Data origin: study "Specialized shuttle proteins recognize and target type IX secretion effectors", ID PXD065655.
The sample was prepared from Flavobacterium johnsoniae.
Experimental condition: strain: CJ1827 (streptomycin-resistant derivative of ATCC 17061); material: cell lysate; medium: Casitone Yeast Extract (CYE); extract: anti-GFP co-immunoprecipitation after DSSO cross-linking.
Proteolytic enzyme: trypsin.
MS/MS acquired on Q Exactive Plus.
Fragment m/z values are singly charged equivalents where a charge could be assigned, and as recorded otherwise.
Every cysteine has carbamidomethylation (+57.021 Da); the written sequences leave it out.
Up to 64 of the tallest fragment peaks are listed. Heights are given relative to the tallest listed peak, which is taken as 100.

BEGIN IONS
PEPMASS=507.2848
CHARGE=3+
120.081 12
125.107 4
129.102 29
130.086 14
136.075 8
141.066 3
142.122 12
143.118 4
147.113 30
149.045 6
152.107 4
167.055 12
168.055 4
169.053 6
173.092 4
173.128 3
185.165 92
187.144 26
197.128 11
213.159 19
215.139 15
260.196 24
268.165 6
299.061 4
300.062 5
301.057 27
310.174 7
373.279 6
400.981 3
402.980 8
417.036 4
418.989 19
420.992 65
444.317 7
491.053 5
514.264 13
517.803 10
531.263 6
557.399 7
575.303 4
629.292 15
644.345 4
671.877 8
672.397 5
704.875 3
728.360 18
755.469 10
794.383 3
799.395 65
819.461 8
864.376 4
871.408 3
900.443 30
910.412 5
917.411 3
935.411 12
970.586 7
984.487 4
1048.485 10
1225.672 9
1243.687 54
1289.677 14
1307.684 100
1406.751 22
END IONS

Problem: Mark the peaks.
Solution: y1 +K 147.113, y2 +L 260.196, y3 +L 373.279, y3(2+) 187.144, y4 +A 444.317, y5 +I 557.399, y7 +M[+15.9949]D 819.461, y9(2+) +SK 517.803, y12 +GTD 1307.684, y13 +V 1406.751, b2 +LV 213.159, y1-H2O 129.102, y1-NH3 130.086, y7-CH4SO 755.469, y9-CH4SO 970.586, y12-CH4SO 1243.687, y12-H2O 1289.677, a2 185.165

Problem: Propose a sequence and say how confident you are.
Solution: LVGTDSKM[+15.9949]DIALLK (99%)

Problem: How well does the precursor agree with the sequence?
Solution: The m/z calculates to 507.2849, so the error is -0.1 ppm.

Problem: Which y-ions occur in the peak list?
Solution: y1, y2, y3, y4, y5, y7, y9, y12 and y13.